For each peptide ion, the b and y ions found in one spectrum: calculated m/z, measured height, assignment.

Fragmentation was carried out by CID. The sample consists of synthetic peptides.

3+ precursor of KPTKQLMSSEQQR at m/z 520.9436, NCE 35
175.1190 | 30 "y1"
226.1550 | 30 "b2"
303.1775 | 20 "y2"
324.1590 | 10 "y5 2+"
327.2027 | 40 "b3"
348.7238 | 30 "b6 2+"
367.6750 | 50 "y6 2+"
414.2440 | 140 "b7 2+"
431.2361 | 60 "y3"
433.1953 | 20 "y7 2+"
455.2976 | 50 "b4"
457.7600 | 70 "b8 2+"
489.7373 | 60 "y8 2+"
501.2761 | 90 "b9 2+"
553.7666 | 20 "y9 2+"
560.2787 | 70 "y4"
565.7974 | 20 "b10 2+"
583.3562 | 20 "b5"
617.8141 | 50 "y10 2+"
629.8267 | 20 "b11 2+"
647.3107 | 140 "y5"
668.3379 | 80 "y11 2+"
693.8559 | 30 "b12 2+"
696.4403 | 40 "b6"
716.8643 | 999 "y12 2+"
734.3428 | 260 "y6"
827.4808 | 10 "b7"
865.3832 | 40 "y7"
1106.5259 | 10 "y9"

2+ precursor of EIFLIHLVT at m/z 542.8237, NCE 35
219.1339 | 20 "y2"
243.1339 | 70 "b2"
332.2180 | 20 "y3"
348.2262 | 30 "y6 2+"
390.2024 | 40 "b3"
421.7604 | 80 "y7 2+"
433.7604 | 110 "b7 2+"
469.2769 | 939 "y4"
483.2946 | 999 "b8 2+"
503.2864 | 70 "b4"
582.3610 | 240 "y5"
616.3705 | 50 "b5"
695.4450 | 110 "y6"
753.4294 | 30 "b6"
842.5134 | 310 "y7"
866.5134 | 150 "b7"
965.5818 | 470 "b8"

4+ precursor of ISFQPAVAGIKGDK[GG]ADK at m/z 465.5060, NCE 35
201.1234 | 40 "b2"
288.1610 | 10 "y4 2+"
330.1856 | 10 "y8 3+"
333.1768 | 10 "y3"
349.1927 | 10 "y9 3+"
372.8718 | 200 "y10 3+"
374.1852 | 20 "y6 2+"
405.8946 | 200 "y11 3+"
438.2327 | 20 "y7 2+"
476.2504 | 170 "b4"
494.7747 | 30 "y8 2+"
504.6107 | 60 "y14 3+"
523.2855 | 679 "y9 2+"
533.2947 | 20 "b15 3+"
553.6335 | 240 "y15 3+"
558.8040 | 999 "y10 2+"
573.3031 | 140 "b5"
575.3148 | 20 "y4"
582.6442 | 110 "y16 3+"
608.3382 | 879 "y11 2+"
643.8568 | 40 "y12 2+"
644.3402 | 270 "b6"
692.3832 | 160 "y13 2+"
743.4086 | 90 "b7"
756.4125 | 20 "y14 2+"

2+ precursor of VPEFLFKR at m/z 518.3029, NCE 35
175.1190 | 40 "y1"
197.1284 | 20 "b2"
303.2139 | 20 "y2"
326.1711 | 20 "b3"
355.7210 | 30 "y5 2+"
420.2423 | 50 "y6 2+"
450.2823 | 90 "y3"
468.7687 | 999 "y7 2+"
473.2395 | 40 "b4"
563.3664 | 80 "y4"
586.3235 | 20 "b5"
710.4348 | 150 "y5"
733.3920 | 20 "b6"
839.4774 | 130 "y6"
861.4869 | 30 "b7"
936.5302 | 50 "y7"

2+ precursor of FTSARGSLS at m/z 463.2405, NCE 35
219.1339 | 50 "y2"
249.1234 | 420 "b2"
339.1825 | 30 "y7 2+"
354.1772 | 10 "b7 2+"
363.1874 | 30 "y4"
389.7063 | 70 "y8 2+"
407.1925 | 20 "b4"
410.7192 | 549 "b8 2+"
519.2885 | 50 "y5"
563.2936 | 80 "b5"
590.3256 | 70 "y6"
620.3151 | 10 "b6"
677.3577 | 999 "y7"
707.3471 | 100 "b7"
778.4053 | 80 "y8"
820.4312 | 190 "b8"

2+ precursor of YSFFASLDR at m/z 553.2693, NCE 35
175.1190 | 60 "y1"
251.1026 | 240 "b2"
290.1459 | 90 "y2"
398.1711 | 100 "b3"
403.2299 | 160 "y3"
428.2216 | 360 "y7 2+"
471.7376 | 20 "y8 2+"
490.2620 | 719 "y4"
545.2394 | 200 "b4"
561.2991 | 819 "y5"
616.2766 | 140 "b5"
703.3086 | 110 "b6"
708.3675 | 889 "y6"
816.3926 | 30 "b7"
855.4359 | 999 "y7"
931.4196 | 50 "b8"
942.4680 | 130 "y8"

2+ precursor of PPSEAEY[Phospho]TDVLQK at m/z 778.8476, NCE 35
275.1714 | 80 "y2"
282.1448 | 40 "b3"
388.2554 | 180 "y3"
411.1874 | 170 "b4"
482.2245 | 120 "b5"
487.3239 | 539 "y4"
573.7576 | 30 "y9 2+"
602.3508 | 70 "y5"
611.2672 | 130 "b6"
638.2789 | 10 "y10 2+"
681.7949 | 40 "y11 2+"
703.3985 | 140 "y6"
730.3212 | 529 "y12 2+"
854.2968 | 130 "b7"
946.4282 | 170 "y7"
955.3445 | 80 "b8"
1070.3715 | 999 "b9"
1075.4707 | 120 "y8"
1146.5078 | 320 "y9"
1169.4398 | 440 "b10"
1275.5504 | 10 "y10"
1282.5239 | 380 "b11"
1362.5825 | 100 "y11"
1410.5825 | 180 "b12"
1459.6353 | 20 "y12"

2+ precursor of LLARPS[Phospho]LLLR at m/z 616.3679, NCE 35
175.1190 | 80 "y1"
227.1754 | 100 "b2"
276.1868 | 20 "b5 2+"
288.2030 | 280 "y2"
298.2125 | 30 "b3"
341.1884 | 80 "y5 2+"
389.7148 | 50 "y6 2+"
401.2871 | 200 "y3"
416.2281 | 50 "b7 2+"
454.3136 | 999 "b4"
467.7653 | 70 "y7 2+"
472.7701 | 90 "b8 2+"
503.2839 | 360 "y8 2+"
514.3712 | 629 "y4"
529.3121 | 90 "b9 2+"
551.3664 | 100 "b5"
559.8259 | 380 "y9 2+"
681.3695 | 240 "y5"
718.3647 | 50 "b6"
778.4222 | 250 "y6"
831.4488 | 90 "b7"
934.5234 | 20 "y7"
944.5329 | 220 "b8"
1005.5605 | 120 "y8"
1057.6169 | 300 "b9"
1118.6445 | 20 "y9"

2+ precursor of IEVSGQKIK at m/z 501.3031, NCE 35
147.1128 | 20 "y1"
243.1339 | 509 "b2"
260.1969 | 100 "y2"
330.7056 | 30 "y6 2+"
342.2024 | 80 "b3"
371.7083 | 50 "b7 2+"
380.2398 | 480 "y7 2+"
388.2918 | 20 "y3"
428.2504 | 60 "b8 2+"
429.2344 | 50 "b4"
444.7611 | 200 "y8 2+"
486.2558 | 70 "b5"
516.3504 | 20 "y4"
573.3719 | 200 "y5"
614.3144 | 40 "b6"
660.4039 | 599 "y6"
742.4094 | 200 "b7"
759.4723 | 999 "y7"
855.4935 | 210 "b8"
888.5149 | 110 "y8"

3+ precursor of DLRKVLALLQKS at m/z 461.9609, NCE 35
229.1183 | 121 "b2"
234.1448 | 242 "y2"
257.1608 | 61 "b4 2+"
294.6894 | 91 "y5 2+"
306.6950 | 303 "b5 2+"
330.2080 | 30 "y6 2+"
362.2034 | 212 "y3"
363.2371 | 515 "b6 2+"
385.2194 | 938 "b3"
386.7500 | 121 "y7 2+"
398.7556 | 635 "b7 2+"
436.2842 | 61 "y8 2+"
475.2875 | 726 "y4"
511.8397 | 999 "b9 2+"
513.3143 | 393 "b4"
575.8690 | 515 "b10 2+"
578.3823 | 91 "y10 2+"
588.3715 | 787 "y5"
612.3828 | 333 "b5"
639.9164 | 605 "b11 2+"
659.4086 | 726 "y6"
725.4669 | 303 "b6"
772.4927 | 182 "y7"
796.5040 | 182 "b7"
909.5880 | 121 "b8"
1022.6721 | 61 "b9"

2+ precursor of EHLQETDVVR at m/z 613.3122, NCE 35
175.1190 | 20 "y1"
267.1088 | 300 "b2"
274.1874 | 130 "y2"
373.2558 | 190 "y3"
380.1928 | 310 "b3"
480.2614 | 30 "y8 2+"
488.2827 | 130 "y4"
508.2514 | 80 "b4"
548.7909 | 220 "y9 2+"
589.3304 | 390 "y5"
637.2940 | 70 "b5"
718.3730 | 629 "y6"
738.3417 | 20 "b6"
846.4316 | 809 "y7"
853.3687 | 80 "b7"
952.4371 | 50 "b8"
959.5156 | 999 "y8"
1051.5055 | 60 "b9"

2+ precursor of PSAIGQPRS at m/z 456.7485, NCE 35
185.0921 | 120 "b2"
256.1292 | 270 "b3"
359.2037 | 250 "y3"
369.2133 | 240 "b4"
404.2272 | 100 "b8 2+"
408.2221 | 20 "y8 2+"
426.2347 | 30 "b5"
487.2623 | 100 "y4"
544.2838 | 999 "y5"
554.2933 | 80 "b6"
657.3679 | 360 "y6"
728.4050 | 360 "y7"
815.4370 | 230 "y8"